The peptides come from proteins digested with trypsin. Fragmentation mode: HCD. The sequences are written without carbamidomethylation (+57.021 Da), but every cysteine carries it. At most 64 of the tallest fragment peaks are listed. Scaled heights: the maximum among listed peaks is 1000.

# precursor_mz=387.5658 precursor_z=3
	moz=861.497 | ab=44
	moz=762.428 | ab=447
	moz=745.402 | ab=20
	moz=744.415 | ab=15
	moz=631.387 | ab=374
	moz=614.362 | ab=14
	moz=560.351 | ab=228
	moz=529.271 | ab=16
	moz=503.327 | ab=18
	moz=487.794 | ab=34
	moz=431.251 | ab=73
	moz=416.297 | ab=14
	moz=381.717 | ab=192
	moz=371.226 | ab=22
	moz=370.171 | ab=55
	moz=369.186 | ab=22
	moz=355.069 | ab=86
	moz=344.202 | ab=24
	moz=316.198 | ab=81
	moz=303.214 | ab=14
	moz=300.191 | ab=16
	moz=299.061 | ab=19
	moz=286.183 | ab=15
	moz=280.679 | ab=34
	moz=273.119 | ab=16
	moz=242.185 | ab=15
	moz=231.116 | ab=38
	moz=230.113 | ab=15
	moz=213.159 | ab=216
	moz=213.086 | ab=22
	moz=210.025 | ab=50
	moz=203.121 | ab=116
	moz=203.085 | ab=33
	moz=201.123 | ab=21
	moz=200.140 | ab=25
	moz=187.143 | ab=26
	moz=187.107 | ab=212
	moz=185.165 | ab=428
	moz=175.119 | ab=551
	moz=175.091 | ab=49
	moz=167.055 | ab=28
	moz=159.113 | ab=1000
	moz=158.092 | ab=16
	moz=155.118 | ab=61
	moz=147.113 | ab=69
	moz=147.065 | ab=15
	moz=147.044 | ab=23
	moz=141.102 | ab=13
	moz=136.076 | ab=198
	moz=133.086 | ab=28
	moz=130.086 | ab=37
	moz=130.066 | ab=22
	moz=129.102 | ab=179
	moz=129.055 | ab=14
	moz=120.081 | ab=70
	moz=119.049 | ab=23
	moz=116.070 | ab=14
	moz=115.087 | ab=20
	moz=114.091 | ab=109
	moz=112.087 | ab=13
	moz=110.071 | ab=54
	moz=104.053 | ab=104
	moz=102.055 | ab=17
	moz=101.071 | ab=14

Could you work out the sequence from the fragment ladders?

The precursor appears at m/z 387.5658 with charge 3+; its neutral mass is 1159.676 Da.

y ions, from the C-terminus, starting at water plus a proton (19.018):
y1 175.119: +156.101 = R
y2 303.214: +128.095 = K
y3 416.297: +113.083 = L/I
y4 503.327: +87.030 = S
y5 560.351: +57.024 = G
y6 631.387: +71.036 = A
y7 762.428: +131.041 = M
y8 861.497: +99.069 = V
The gap from the last y ion to the whole peptide (MH+) is 299.19, which corresponds to an unresolved gap

Stepping through the b ions from the N-terminus, beginning from a proton (1.007):
b2 187.107: +186.100 = maybe S + V; order not shown
b3 300.191: +113.084 = L/I

Reading, N- to C-terminus: (186.100 Da)LVMAGSLKR (unresolved stretches are given as masses). L stands for leucine or isoleucine, which have the same mass.

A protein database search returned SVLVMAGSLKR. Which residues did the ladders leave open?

186.100: SV, 186.100 by calculation
The peptide's calculated mass is 1159.675 Da.

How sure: high, 99%
Matched peaks:
104.053  imm(M)
112.087  imm(R-NH3)
158.092  y(1)-NH3
159.113  a(2)
175.091  internal MA-CO
175.119  y(1)
185.165  internal VL-CO
187.107  b(2)
200.140  y(3)-NH3^2+
201.123  internal SL
203.085  internal MA
203.121  internal VM-CO
213.159  internal VL
231.116  internal VM
242.185  internal LK
280.679  y(5)^2+
286.183  y(2)-NH3
300.191  b(3)
303.214  y(2)
316.198  y(6)^2+
344.202  internal LVM
381.717  y(7)^2+
416.297  y(3)
431.251  y(8)^2+
487.794  y(9)^2+
503.327  y(4)
560.351  y(5)
614.362  y(6)-NH3
631.387  y(6)
744.415  y(7)-H2O
762.428  y(7)
861.497  y(8)